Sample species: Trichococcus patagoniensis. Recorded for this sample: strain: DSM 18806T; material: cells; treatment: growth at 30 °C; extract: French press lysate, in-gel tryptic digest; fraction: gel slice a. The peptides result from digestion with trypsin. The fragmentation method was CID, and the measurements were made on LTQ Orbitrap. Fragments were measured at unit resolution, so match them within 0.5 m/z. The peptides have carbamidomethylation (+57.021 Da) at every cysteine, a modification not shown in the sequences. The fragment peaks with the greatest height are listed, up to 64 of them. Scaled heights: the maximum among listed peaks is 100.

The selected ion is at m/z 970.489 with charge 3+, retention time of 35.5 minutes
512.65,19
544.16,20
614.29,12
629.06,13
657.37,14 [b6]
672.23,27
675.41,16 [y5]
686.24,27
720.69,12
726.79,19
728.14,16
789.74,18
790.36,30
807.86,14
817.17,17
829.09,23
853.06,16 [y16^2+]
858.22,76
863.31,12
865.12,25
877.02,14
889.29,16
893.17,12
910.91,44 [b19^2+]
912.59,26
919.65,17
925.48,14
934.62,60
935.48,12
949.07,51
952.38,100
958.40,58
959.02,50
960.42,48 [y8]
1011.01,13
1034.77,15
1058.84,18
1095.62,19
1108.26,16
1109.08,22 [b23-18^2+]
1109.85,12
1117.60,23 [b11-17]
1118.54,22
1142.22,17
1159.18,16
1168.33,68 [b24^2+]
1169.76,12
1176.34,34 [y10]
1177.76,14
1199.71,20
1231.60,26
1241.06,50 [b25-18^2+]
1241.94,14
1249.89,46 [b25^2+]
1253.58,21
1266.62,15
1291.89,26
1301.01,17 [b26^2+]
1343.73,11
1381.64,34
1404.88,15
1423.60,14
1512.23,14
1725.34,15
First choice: INEDGKPVPAIAAEAGTVSEDGLTYTYK
Posterior probability: 0.90
PTMs: none | Chemical formula: C128H201N31O46 | Calculated monoisotopic mass: 2908.4342 Da | Matched intensity: 25% | Source protein: Peptide/nickel transport system substrate-binding protein/oligopeptide transport system substrate-binding protein (C8U37_10839, A0A2T5IKX0) | Neutral mass: 2908.445 Da | Residues the ladder does not order: I1-K6, P7-A12, A13-V18, D21-L23, Y27-K28